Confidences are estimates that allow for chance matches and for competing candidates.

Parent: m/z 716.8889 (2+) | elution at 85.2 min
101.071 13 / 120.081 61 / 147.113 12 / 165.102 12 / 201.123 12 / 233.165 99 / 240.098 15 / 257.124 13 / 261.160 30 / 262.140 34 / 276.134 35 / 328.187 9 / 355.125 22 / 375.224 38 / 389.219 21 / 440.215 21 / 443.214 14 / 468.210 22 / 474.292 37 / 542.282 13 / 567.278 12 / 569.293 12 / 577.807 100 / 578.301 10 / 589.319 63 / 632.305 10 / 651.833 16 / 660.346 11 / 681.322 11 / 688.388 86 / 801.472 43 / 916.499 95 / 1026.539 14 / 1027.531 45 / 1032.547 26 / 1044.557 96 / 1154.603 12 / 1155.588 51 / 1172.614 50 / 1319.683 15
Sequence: IFQQDIVDVLDK (confidence 0.99)
Modified residues: none | Molecular formula: C65H105N15O21 | Calculated monoisotopic mass: 1431.7609 Da | Error: +1.6 ppm | Intensity explained: 87% | Bonds covered: 11 of 11 | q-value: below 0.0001 | Source protein: ATP-dependent zinc metalloprotease FTSH 12 (KIW84_044279, A0A9D4XHG0) | Position in protein: 707-718 | Taxon: Pisum sativum | Neutral mass: 1431.763 Da
Peak identities:
101.07  Q immonium
120.08  F immonium
147.11  y1
233.17  a2
257.12  internal-QQ
261.16  b2
262.14  y2
276.13  internal-FQ
328.19  internal-DIV
375.22  y3
389.22  b3
443.21  internal-DIVD
474.29  y4
577.81  y10-H2O(2+)
578.30  y10-NH3(2+)
589.32  y5
632.31  b5
651.83  y11-NH3(2+)
660.35  y11(2+)
688.39  y6
801.47  y7
916.50  y8
1026.54  y9-H2O
1027.53  y9-NH3
1044.56  y9
1154.60  b10-NH3
1155.59  y10-NH3
1172.61  y10
1319.68  y11

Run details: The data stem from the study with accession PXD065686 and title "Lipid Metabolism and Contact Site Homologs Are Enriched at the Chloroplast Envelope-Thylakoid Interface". Organism: Lathyrus oleraceus. The sample: material: chloroplast membrane fraction; extract: sucrose gradient membrane fraction, in-gel tryptic digest. The protein sample was treated with trypsin for digestion. Instrument used: Orbitrap Eclipse.